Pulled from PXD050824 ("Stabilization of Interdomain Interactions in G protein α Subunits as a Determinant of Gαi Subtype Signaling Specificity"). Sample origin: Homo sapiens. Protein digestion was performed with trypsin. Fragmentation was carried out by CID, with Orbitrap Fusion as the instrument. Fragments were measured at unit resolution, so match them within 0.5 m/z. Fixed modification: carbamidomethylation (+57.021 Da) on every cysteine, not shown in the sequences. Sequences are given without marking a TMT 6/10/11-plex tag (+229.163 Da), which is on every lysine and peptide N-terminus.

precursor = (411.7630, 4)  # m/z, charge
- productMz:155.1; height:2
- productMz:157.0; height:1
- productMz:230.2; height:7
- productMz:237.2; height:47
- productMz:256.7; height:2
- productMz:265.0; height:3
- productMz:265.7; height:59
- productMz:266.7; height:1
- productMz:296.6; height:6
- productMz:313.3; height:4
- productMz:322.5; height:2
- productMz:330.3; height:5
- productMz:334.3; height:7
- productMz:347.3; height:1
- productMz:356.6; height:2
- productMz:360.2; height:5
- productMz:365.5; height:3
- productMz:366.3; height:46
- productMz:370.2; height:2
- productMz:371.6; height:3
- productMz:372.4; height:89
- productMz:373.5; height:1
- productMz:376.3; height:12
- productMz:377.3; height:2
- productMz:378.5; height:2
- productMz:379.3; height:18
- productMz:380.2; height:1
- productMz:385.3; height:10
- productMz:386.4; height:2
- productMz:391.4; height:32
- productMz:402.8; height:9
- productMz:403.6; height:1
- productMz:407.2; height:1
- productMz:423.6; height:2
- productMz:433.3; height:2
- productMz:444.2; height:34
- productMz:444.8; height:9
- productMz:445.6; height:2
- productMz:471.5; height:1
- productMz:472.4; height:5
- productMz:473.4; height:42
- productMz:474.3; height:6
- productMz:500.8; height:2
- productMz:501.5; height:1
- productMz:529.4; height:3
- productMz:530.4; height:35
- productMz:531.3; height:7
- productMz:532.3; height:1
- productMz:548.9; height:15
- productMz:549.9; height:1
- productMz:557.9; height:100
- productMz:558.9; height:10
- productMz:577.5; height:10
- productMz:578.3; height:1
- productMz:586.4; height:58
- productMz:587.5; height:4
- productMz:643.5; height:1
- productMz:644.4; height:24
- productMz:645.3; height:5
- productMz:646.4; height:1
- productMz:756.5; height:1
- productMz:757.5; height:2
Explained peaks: 376.3: y1 | 473.4: y2 | 237.2: y2++ | 530.4: y3 | 265.7: y3++ | 472.4: b2 | 529.4: b3 | 644.4: b4 | 757.5: b5 | 379.3: b5++ | 557.9: b6++ | 586.4: b7++ | 370.2: b5-H2O++ | 548.9: b6-H2O++ | 577.5: b7-H2O++ | 444.2: y4++ or a2 | 377.3: y1 isotope | 474.3: y2 isotope | 531.3: y3 isotope | 645.3: b4 isotope
Leading candidate: LEGDLKGPK
Estimated probability: 0.50
Runners-up: IEGDLKGPK, 0.50
I/L variants: identical fragment masses.